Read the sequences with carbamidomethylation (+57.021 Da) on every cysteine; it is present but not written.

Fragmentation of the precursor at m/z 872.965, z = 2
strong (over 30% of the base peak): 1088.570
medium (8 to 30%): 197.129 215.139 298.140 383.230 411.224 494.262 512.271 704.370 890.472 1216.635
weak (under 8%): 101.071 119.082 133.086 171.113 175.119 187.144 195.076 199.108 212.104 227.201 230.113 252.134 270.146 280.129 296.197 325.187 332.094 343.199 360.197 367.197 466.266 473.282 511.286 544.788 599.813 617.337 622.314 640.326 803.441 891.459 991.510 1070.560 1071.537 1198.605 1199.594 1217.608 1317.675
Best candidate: QSVLTQPTSVSGSLGQR
Estimated probability: 99%
PTMs: none | Formula: C72H125N23O27 | Calculated monoisotopic mass: 1743.9115 Da | Explained intensity: 78% | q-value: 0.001 | Observed mass: 1743.915 Da
Fragment matches:
101.071  a1
171.113  internal-LG
175.119  y1
187.144  internal-LT-CO
197.129  internal-LT-H2O
199.108  internal-PT
212.104  internal-TQ-H2O
215.139  internal-LT
230.113  internal-TQ
298.140  b3-NH3
325.187  internal-LTQ-H2O
343.199  internal-LTQ
360.197  y3
411.224  b4-NH3
473.282  y4
511.286  b5-H2O
512.271  b5-NH3
544.788  y11++
599.813  y12-H2O++
617.337  y6
640.326  b6-NH3
704.370  y7
803.441  y8
890.472  y9
991.510  y10
1070.560  y11-H2O
1071.537  y11-NH3
1088.570  y11
1198.605  y12-H2O
1199.594  y12-NH3
1216.635  y12
1317.675  y13

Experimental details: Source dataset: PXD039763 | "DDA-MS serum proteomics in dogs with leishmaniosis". The analysed material came from Canis lupus familiaris. Sample conditions: material: serum; extract: SCX elution 100 mM NH4HCO3. The digesting enzyme was trypsin. Instrument used: Q Exactive.